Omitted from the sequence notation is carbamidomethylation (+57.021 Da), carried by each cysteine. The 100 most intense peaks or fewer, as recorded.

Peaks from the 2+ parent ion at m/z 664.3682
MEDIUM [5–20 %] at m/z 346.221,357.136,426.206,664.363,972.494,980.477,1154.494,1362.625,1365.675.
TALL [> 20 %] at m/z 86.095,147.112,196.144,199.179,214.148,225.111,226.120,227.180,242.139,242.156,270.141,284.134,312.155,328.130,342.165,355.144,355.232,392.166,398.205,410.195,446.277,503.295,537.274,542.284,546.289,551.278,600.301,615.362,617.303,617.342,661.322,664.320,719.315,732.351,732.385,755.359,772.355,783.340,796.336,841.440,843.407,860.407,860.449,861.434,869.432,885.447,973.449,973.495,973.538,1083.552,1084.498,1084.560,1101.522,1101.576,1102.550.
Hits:
* LIQIQDNGTGIR 0.99
Precursor mass error: -2.8 ppm
Bonds covered: 7 of 11
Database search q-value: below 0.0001
Protein: DNA mismatch repair protein Mlh1 (MLH1, P40692)
Neutral mass: 1326.722 Da
Matched peaks: 86.095 -> immonium L/I | 199.179 -> a2 | 355.232 -> b3 | 446.277 -> y4 | 503.295 -> y5 | 542.284 -> y10-H2O(2+) | 551.278 -> y10(2+) | 600.301 -> y6-NH3 | 617.342 -> y6 | 664.363 -> p(2+) | 732.351 -> y7 | 843.407 -> y8-NH3 | 860.407 -> y8 | 973.495 -> y9 | 1083.552 -> y10-H2O | 1084.560 -> y10-NH3 | 1101.576 -> y10

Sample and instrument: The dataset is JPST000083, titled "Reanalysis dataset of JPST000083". Species: Homo sapiens. Deep proteome profiling of a human induced pluripotent stem cell line by single-shot LC-MS/MS on a two-meter monolithic silica C18 capillary column without prefractionation. there are no experimental groups. Sample conditions: strain: 414C2 induced pluripotent stem cell line; material: cells. Proteins were digested with trypsin. Instrument used: TripleTOF 5600.